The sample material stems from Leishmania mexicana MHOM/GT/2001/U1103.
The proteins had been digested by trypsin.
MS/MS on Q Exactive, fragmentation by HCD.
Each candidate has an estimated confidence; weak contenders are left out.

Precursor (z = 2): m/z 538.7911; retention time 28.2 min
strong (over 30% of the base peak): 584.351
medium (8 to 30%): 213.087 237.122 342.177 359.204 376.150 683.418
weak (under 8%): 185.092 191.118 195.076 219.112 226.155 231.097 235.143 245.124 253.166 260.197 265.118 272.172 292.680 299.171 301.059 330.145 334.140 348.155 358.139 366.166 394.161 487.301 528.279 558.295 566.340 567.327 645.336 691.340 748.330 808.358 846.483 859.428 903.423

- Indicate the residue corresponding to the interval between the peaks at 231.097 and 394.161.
  The two peaks differ by 163.064; this matches tyrosine (Y), residue mass 163.063.

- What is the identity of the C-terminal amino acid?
  Arginine, written R.

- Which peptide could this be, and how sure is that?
  (ac)-STYVPKPSR
Probability: 0.99
Not ruled out: n/a

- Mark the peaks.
  359.204 y3 +PSR, 487.301 y4 +K, 584.351 y5 +P, 292.680 y5++, 683.418 y6 +V, 846.483 y7 +Y, 231.097 b2 +(ac)-ST, 394.161 b3 +Y, 245.124 y2-NH3, 342.177 y3-NH3, 566.340 y5-H2O, 567.327 y5-NH3, 213.087 b2-H2O, 376.150 b3-H2O, 366.166 a3, 185.092 int. PS, 226.155 int. PK, 237.122 int. TY-CO, 265.118 int. TY

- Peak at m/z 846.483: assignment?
  m/z 846.483 is due to y7, that is, the last 7 residues (YVPKPSR), charge 1+.